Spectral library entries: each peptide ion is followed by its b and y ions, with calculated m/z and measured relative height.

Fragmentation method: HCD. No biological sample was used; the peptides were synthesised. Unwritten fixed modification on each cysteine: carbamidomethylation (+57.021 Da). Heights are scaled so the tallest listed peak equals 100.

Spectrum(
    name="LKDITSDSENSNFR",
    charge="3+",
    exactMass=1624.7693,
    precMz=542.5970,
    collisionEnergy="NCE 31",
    ms2=[(637.305,100,"y5"),(523.262,63,"y4"),(436.230,28,"y3"),(322.187,19,"y2"),(766.348,19,"y6"),(357.213,17,"b3"),(175.119,15,"y1"),(773.404,15,"b7"),(242.186,14,"b2"),(853.380,13,"y7"),(470.297,11,"b4"),(571.345,9,"b5"),(387.206,8,"b7²⁺"),(860.436,7,"b8"),(658.377,6,"b6"),(286.176,5,"b5²⁺"),(989.479,5,"b9"),(968.407,4,"y8"),(319.156,3,"y5²⁺"),(430.722,3,"b8²⁺"),(756.850,2,"y13²⁺"),(1055.439,2,"y9"),(329.692,1,"b6²⁺"),(427.194,1,"y7²⁺"),(1103.521,1,"b10"),(1156.487,1,"y10")]
)

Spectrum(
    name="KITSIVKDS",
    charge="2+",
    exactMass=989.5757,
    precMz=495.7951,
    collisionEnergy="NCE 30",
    ms2=[(749.404,100,"y7"),(349.172,70,"y3"),(443.274,61,"b8²⁺"),(642.419,36,"b6"),(862.488,36,"y8"),(448.240,33,"y4"),(221.077,30,"y2"),(242.186,30,"b2"),(648.356,27,"y6"),(543.350,18,"b5"),(770.513,12,"b7"),(561.324,9,"y5"),(106.050,6,"y1"),(343.234,6,"b3")]
)

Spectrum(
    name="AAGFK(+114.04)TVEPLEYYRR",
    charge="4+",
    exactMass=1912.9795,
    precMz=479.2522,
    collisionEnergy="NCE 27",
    ms2=[(498.767,100,"y7²⁺"),(563.288,50,"y8²⁺"),(663.346,41,"y10²⁺"),(612.822,23,"y9²⁺"),(591.309,16,"y13³⁺"),(143.081,13,"b2"),(784.415,13,"y11²⁺"),(572.302,11,"y12³⁺"),(332.847,10,"y7³⁺"),(523.279,8,"y11³⁺"),(614.988,7,"y14³⁺"),(690.357,7,"b6"),(450.240,5,"y6²⁺"),(393.698,4,"y5²⁺"),(789.425,4,"b7"),(175.119,3,"y1"),(200.103,3,"b3"),(329.177,3,"y4²⁺"),(589.309,3,"b5"),(629.327,2,"b11²⁺"),(347.171,1,"b4"),(657.347,1,"y4"),(786.389,1,"y5")]
)

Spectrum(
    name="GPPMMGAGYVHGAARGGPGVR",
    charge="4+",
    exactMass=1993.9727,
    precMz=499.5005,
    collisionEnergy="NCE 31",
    ms2=[(806.910,100,"y17²⁺"),(741.390,83,"y16²⁺"),(677.360,41,"y14²⁺"),(155.081,33,"b2"),(872.430,32,"y18²⁺"),(614.307,30,"y19³⁺"),(517.784,27,"y11²⁺"),(567.318,19,"y12²⁺"),(712.879,18,"y15²⁺"),(449.254,16,"y10²⁺"),(494.596,15,"y16³⁺"),(175.119,11,"y1"),(538.276,11,"y17³⁺"),(648.850,9,"y13²⁺"),(345.525,8,"y11³⁺"),(252.134,7,"b3"),(451.909,5,"y14³⁺"),(475.588,5,"y15³⁺"),(581.956,5,"y18³⁺"),(542.305,3,"y6"),(378.548,2,"y12³⁺"),(383.175,2,"b4"),(514.215,2,"b5"),(784.366,2,"b17²⁺"),(428.262,1,"y4"),(432.902,1,"y13³⁺"),(727.345,1,"b15²⁺")]
)

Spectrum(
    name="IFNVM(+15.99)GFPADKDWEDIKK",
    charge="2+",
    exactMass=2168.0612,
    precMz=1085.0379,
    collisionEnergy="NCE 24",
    ms2=[(1344.679,100,"y11"),(388.292,67,"y3"),(825.396,67,"b7"),(275.208,33,"y2"),(818.441,33,"y6"),(891.396,33,"b15²⁺"),(954.962,33,"y16²⁺")]
)

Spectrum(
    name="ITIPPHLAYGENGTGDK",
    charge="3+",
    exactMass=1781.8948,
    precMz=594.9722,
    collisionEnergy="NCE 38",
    ms2=[(728.347,100,"y14²⁺"),(215.139,82,"b2"),(1011.438,67,"y10"),(147.113,50,"y1"),(631.294,48,"y12²⁺"),(940.401,46,"y9"),(477.230,44,"y5"),(1124.522,42,"y11"),(319.161,35,"y3"),(777.337,33,"y8"),(591.273,27,"y6"),(679.820,20,"y13²⁺"),(1261.581,19,"y12"),(262.140,18,"y2"),(720.316,18,"y7"),(420.209,16,"y4"),(1358.634,16,"y13")]
)

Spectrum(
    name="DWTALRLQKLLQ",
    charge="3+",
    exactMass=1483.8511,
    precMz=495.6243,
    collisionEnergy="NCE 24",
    ms2=[(592.380,100,"y10²⁺"),(541.856,20,"y9²⁺"),(302.114,15,"b2"),(506.337,6,"y8²⁺"),(669.898,5,"b11²⁺"),(147.076,2,"y1"),(403.161,2,"b3"),(449.795,1,"y7²⁺")]
)

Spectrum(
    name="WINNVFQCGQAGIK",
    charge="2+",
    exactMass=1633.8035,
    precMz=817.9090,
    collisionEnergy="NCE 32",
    ms2=[(1008.493,100,"y9"),(1335.647,39,"y12"),(733.366,36,"y7"),(861.425,25,"y8"),(300.171,21,"b2"),(1107.562,20,"y10"),(573.336,18,"y6"),(388.255,17,"y4"),(1221.604,15,"y11"),(317.218,12,"y3"),(627.325,12,"b5"),(414.214,11,"b3"),(147.113,9,"y1"),(528.257,9,"b4"),(1318.600,9,"b11"),(516.314,4,"y5"),(1448.731,3,"y13"),(260.197,2,"y2"),(611.306,2,"y11²⁺"),(774.393,2,"b6"),(431.216,1,"y8²⁺"),(504.750,1,"y9²⁺")]
)

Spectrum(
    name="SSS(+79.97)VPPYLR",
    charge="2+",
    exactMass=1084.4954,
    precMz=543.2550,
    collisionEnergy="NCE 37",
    ms2=[(645.372,100,"y5"),(323.190,45,"y5²⁺"),(548.319,31,"y4"),(175.119,8,"y1"),(175.071,7,"b2"),(274.663,5,"y4²⁺"),(744.440,5,"y6"),(288.203,2,"y2"),(342.070,2,"b3"),(451.266,2,"y3")]
)

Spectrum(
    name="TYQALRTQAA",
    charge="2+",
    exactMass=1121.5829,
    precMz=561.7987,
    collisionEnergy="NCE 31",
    ms2=[(858.479,100,"y8"),(730.421,79,"y7"),(265.118,35,"b2"),(659.383,33,"y6"),(393.177,18,"b3"),(546.299,16,"y5"),(161.092,11,"y2"),(962.505,10,"b8"),(733.399,9,"b6"),(464.214,5,"b4"),(429.743,4,"y8²⁺"),(517.275,4,"b9²⁺"),(834.447,3,"b7"),(1021.543,3,"y9"),(390.198,2,"y4"),(511.275,2,"y9²⁺")]
)

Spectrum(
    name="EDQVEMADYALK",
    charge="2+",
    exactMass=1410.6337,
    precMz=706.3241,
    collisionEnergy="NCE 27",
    ms2=[(940.444,100,"y8"),(811.402,49,"y7"),(1039.513,38,"y9"),(373.135,33,"b3"),(680.361,32,"y6"),(609.324,14,"y5"),(147.113,13,"y1"),(494.297,12,"y4"),(245.077,10,"b2"),(472.204,10,"b4"),(331.234,8,"y3"),(260.197,6,"y2"),(1167.571,5,"y10"),(601.246,4,"b5"),(1265.535,1,"b11"),(1282.598,1,"y11")]
)